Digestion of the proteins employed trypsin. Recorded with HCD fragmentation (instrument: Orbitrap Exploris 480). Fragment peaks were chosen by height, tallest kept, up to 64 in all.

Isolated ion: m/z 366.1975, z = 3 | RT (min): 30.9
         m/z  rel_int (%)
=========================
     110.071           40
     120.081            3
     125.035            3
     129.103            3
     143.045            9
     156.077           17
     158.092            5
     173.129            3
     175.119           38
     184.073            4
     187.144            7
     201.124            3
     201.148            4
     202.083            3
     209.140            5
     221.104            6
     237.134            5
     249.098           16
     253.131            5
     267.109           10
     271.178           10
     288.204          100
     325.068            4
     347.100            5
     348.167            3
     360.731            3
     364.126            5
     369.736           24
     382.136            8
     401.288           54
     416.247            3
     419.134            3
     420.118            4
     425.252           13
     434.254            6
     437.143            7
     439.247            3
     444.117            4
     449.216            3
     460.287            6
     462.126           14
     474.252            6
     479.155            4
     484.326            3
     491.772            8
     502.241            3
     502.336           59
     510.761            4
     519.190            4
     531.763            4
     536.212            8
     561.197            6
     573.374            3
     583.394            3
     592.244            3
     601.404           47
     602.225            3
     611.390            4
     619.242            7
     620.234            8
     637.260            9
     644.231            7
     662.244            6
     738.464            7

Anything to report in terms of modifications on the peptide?
No modifications to list.

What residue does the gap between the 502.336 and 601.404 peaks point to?
The residue mass of valine (V) is 99.068, which matches the gap of 99.068.

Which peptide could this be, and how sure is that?
NDEHVTIIR (very high, 99%)

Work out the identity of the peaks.
m/z 110.071: Imm-H
m/z 158.092: y1-NH3
m/z 173.129: internal-VT-CO
m/z 175.119: y1
m/z 201.124: internal-VT
m/z 201.148: y3++
m/z 202.083: a2
m/z 209.140: internal-HV-CO
m/z 237.134: internal-HV
m/z 249.098: internal-EH-H2O
m/z 267.109: internal-EH
m/z 271.178: y2-NH3
m/z 288.204: y2
m/z 360.731: y6-H2O++
m/z 364.126: internal-DEH-H2O
m/z 369.736: y6++
m/z 382.136: internal-DEH
m/z 401.288: y3
m/z 425.252: y7-H2O++
m/z 434.254: y7++
m/z 479.155: b4-NH3
m/z 484.326: y4-H2O
m/z 491.772: y8++
m/z 502.336: y4
m/z 583.394: y5-H2O
m/z 601.404: y5
m/z 738.464: y6